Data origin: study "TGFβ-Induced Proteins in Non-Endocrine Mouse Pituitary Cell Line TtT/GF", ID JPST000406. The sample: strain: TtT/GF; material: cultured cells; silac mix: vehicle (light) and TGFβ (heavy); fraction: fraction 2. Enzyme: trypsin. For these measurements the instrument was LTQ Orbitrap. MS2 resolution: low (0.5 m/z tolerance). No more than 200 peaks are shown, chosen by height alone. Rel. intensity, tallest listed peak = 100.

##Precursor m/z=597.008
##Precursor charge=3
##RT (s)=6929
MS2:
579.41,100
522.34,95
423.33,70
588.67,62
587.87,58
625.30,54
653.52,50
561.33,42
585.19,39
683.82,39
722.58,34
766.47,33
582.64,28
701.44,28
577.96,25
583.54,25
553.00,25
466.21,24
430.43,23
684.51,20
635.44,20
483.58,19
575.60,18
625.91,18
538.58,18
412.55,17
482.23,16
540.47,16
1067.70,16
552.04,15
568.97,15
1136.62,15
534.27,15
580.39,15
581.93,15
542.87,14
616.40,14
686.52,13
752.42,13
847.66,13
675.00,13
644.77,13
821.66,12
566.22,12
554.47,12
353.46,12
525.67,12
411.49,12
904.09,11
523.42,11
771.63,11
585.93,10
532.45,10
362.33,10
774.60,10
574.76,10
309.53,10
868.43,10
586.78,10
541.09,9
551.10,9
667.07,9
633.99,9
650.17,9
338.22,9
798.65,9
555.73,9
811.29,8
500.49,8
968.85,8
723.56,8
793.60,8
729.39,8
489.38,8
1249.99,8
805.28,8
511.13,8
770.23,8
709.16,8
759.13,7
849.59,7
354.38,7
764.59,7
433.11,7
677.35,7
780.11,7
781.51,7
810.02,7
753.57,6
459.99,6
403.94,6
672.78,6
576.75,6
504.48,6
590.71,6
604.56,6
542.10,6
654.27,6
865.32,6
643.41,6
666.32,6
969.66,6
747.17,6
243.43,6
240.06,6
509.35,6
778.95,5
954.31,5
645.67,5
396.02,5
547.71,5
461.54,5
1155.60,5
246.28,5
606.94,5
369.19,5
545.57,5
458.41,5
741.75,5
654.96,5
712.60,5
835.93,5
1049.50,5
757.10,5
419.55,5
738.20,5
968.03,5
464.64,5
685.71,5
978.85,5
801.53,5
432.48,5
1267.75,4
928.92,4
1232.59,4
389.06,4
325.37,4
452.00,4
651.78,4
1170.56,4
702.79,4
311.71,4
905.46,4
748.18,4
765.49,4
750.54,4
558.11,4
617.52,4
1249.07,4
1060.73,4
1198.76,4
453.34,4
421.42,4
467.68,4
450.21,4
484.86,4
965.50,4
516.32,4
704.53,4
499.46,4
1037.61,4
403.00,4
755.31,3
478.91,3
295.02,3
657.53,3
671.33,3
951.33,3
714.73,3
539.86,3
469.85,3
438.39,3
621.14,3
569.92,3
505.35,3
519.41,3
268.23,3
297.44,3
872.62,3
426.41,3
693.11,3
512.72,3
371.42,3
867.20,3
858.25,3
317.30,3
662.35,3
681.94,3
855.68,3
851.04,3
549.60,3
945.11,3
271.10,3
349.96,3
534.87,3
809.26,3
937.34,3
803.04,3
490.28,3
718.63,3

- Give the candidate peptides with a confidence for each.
  EQLLLEELVSLVNQR(+6) - 0.99

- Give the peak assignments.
  423.33 is y3; 522.34 is y4; 635.44 is y5; 722.58 is y6; 411.49 is y7 2+; 532.45 is y9 2+; 653.52 is y11 2+; 766.47 is y13 2+; 1067.70 is b9; 534.27 is b9 2+; 577.96 is b10 2+; 1267.75 is b11; 683.82 is b12 2+; 579.41 is b5-H2O; 568.97 is b10-H2O 2+; 625.30 is b11-H2O 2+; 821.66 is y7 or y14-H2O 2+; 523.42 is y4 isotope; 580.39 is b5-H2O isotope; 723.56 is y6 isotope

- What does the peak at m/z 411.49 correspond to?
  Assignment for m/z 411.49: y7 2+, i.e. the last 7 residues (VSLVNQR), charge 2+.

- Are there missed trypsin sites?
  Missed cleavages: none.